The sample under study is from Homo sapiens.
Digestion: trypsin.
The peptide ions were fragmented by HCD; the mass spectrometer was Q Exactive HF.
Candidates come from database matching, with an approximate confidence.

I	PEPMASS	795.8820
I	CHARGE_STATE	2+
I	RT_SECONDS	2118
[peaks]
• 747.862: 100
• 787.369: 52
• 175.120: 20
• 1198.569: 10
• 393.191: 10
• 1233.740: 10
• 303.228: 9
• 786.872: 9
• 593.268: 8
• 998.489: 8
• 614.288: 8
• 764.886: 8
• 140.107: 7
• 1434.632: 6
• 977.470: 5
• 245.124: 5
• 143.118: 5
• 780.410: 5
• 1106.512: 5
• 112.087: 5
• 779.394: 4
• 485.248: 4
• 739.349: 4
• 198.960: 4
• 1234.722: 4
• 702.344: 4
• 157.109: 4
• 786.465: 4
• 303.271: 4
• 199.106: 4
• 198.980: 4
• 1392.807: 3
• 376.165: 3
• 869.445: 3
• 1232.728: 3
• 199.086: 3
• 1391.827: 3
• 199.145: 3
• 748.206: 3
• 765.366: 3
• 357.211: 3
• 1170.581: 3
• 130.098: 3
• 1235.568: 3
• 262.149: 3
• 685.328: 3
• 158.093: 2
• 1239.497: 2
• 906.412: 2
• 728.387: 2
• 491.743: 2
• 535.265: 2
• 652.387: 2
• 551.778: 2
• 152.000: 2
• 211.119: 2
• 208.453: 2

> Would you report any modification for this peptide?
Yes. Modification(s): propionylation on K7.

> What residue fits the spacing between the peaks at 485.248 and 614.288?
That is a gap of 129.040, so it matches glutamate (E) (residue mass 129.043).

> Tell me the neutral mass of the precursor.
Result 1589.749 Da; calc: (m/z − 1.00728) × 2.

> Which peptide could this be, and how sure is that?
RAQEEAK(prop)EAEMSR [good]

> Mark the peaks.
| m/z | ion |
|---|---|
| 175.120 | y1 |
| 262.149 | y2 |
| 393.191 | y3 |
| 593.268 | y5 |
| 977.470 | y8 |
| 1106.512 | y9 |
| 1235.568 | y10 |
| 1434.632 | y12 |
| 485.248 | b4 |
| 614.288 | b5 |
| 685.328 | b6 |
| 869.445 | b7 |
| 998.489 | b8 |
| 535.265 | b9++ |
| 1198.569 | b10 |
| 157.109 | y1-H2O |
| 158.093 | y1-NH3 |
| 245.124 | y2-NH3 |
| 376.165 | y3-NH3 |
| 211.119 | b2-NH3 |
| 786.872 | precursor-H2O++ |
| 787.369 | precursor-NH3++ |
| 112.087 | imm R-NH3 |